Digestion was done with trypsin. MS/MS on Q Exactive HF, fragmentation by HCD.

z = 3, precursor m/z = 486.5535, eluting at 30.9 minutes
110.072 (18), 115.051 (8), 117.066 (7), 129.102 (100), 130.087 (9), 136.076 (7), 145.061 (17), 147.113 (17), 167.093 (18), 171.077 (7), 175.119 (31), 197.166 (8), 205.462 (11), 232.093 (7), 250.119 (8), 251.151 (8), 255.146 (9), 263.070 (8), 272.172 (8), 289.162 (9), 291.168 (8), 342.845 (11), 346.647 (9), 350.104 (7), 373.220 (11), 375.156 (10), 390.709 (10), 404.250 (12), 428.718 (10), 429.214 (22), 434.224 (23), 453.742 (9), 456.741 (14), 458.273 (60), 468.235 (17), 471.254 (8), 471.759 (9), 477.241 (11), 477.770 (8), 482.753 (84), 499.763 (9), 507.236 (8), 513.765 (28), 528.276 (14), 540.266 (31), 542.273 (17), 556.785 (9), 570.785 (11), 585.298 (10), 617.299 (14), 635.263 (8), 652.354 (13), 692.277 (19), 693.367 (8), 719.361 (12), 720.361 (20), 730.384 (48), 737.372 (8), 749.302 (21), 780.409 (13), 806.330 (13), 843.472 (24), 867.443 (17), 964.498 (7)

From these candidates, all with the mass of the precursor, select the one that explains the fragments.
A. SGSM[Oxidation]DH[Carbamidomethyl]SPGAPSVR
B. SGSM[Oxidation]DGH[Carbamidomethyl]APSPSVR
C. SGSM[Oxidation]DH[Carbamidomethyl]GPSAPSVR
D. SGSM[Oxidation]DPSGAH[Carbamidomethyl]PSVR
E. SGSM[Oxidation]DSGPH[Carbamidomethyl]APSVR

Option D, SGSM[Oxidation]DPSGAH[Carbamidomethyl]PSVR.

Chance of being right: 90%
Peak assignments: immonium H (110.072) | a2 (117.066) | b2 (145.061) | y1 (175.119) | b3 (232.093) | int. SM[Oxidation]D (350.104) | y7(2+) (390.709) | y8(2+) (434.224) | y4 (458.273) | y9(2+) (482.753) | y10(2+) (540.266) | y5 (652.354) | y7 (780.409) | y8 (867.443) | y9 (964.498)